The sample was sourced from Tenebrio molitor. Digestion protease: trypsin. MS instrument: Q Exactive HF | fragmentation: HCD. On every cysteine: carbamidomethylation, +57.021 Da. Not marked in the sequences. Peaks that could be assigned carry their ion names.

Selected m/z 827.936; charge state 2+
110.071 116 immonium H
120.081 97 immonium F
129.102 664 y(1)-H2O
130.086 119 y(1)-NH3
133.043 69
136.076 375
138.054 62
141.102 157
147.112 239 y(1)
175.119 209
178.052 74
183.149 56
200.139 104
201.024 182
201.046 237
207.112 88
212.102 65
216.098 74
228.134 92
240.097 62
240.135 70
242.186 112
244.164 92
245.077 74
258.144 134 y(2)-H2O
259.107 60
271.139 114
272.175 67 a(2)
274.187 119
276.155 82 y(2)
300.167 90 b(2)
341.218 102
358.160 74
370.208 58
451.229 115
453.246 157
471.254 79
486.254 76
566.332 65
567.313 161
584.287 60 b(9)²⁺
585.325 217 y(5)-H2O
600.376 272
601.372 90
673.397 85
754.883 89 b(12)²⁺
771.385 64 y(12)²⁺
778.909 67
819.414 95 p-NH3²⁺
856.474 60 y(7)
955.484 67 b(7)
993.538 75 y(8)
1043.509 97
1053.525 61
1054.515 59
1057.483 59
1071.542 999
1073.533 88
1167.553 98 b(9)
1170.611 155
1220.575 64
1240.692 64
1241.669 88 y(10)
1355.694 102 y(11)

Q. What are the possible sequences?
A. LWNTFHRPDLVEK - 99%